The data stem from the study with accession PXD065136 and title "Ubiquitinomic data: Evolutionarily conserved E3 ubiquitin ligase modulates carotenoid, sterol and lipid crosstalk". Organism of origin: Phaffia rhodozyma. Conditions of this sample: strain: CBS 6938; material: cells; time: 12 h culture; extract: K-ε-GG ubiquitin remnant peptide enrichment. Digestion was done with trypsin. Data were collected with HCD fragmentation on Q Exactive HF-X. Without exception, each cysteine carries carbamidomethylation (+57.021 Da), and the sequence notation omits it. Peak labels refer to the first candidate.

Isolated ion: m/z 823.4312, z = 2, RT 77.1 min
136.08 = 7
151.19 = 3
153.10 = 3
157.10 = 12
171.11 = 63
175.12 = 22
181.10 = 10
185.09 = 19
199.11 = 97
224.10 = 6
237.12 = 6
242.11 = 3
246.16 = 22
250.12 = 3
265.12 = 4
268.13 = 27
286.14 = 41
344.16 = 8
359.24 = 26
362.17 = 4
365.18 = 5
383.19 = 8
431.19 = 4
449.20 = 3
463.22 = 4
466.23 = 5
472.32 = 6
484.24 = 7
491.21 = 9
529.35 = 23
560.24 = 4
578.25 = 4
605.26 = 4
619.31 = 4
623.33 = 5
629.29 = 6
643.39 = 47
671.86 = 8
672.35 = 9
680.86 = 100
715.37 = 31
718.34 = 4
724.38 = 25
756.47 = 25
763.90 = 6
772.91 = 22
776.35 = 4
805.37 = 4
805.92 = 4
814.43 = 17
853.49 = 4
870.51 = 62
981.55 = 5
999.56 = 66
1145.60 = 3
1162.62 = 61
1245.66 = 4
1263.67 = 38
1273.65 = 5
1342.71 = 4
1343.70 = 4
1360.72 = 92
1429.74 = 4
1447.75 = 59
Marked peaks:
ion	m/z
y1+ +R	175.12
y2+ +A	246.16
y3+ +I	359.24
y4+ +I	472.32
y5+ +G	529.35
y6+ +N	643.39
y7+ +L	756.47
y8+ +N	870.51
y9+ +E	999.56
y10+ +Y	1162.62
y11+ +T	1263.67
y12+ +P	1360.72
y12++	680.86
y13+ +S	1447.75
y13++	724.38
y14++ +P	772.91
b2+ +TP	199.11
b3+ +S	286.14
b4+ +P	383.19
b5+ +T	484.24
b7+ +YE	776.35
y8-NH3+	853.49
y9-H2O+	981.55
y10-NH3+	1145.60
y11-H2O+	1245.66
y11-H2O++	623.33
y12-H2O+	1342.71
y12-NH3+	1343.70
y12-H2O++	671.86
y12-NH3++	672.35
y13-H2O+	1429.74
y13-H2O++	715.37
y14-H2O++	763.90
b2-H2O+	181.10
b3-H2O+	268.13
b4-H2O+	365.18
b5-H2O+	466.23
b6-H2O+	629.29
a2+	171.11
precursor-H2O++	814.43
internal PS-CO	157.10
internal PS	185.09
internal TY-CO	237.12
internal TY	265.12
internal PTY-H2O	344.16
internal PTY	362.17
internal SPTY	449.20
internal PTYE	491.21
internal PTYEN	605.26
internal PTYENL	718.34
Y immonium	136.08
Putative peptide: TPSPTYENLNGIIAR - 99%
Modified residues: none
Theoretical neutral mass: 1644.8471 Da
Precursor mass error: +0.4 ppm
Taxon: Phaffia rhodozyma
Order not shown by the fragments: none